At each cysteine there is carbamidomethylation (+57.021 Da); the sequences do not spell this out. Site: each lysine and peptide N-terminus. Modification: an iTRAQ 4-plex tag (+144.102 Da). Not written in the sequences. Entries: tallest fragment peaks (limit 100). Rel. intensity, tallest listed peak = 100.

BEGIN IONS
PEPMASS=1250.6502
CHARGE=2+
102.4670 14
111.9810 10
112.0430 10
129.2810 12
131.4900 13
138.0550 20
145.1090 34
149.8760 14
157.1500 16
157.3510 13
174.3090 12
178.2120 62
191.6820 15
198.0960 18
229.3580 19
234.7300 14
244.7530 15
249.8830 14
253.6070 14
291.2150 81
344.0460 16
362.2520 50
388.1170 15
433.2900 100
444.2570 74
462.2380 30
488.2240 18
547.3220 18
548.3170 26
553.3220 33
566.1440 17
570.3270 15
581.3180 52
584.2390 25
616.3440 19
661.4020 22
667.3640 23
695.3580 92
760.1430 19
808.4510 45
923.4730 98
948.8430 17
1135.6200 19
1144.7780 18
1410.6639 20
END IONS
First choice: LGEHNIDVLEGNEQFINAAK at M+1 (probable, 90%)
Mods: only the fixed ones
Chemical formula: C104[13C]6H175N29[15N]2O35
Monoisotopic mass: 2498.3009 Da
Order not shown by the fragments: L1-E3, V8-L9, E10-N17
Peak identities:
ion	m/z
intact tag	145.1090
y1	291.2150
y2	362.2520
y3	433.2900
b3	444.2570
a4	553.3220
b4	581.3180
a5	667.3640
b5	695.3580
b6	808.4510
b7	923.4730
b9	1135.6200

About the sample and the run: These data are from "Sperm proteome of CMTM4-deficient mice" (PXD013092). The sample was prepared from Mus musculus. Recorded for this sample: material: sperm; itraq mix: Cmtm4 knockout and wild type. For digestion, trypsin was used. For these measurements the instrument was Q Exactive.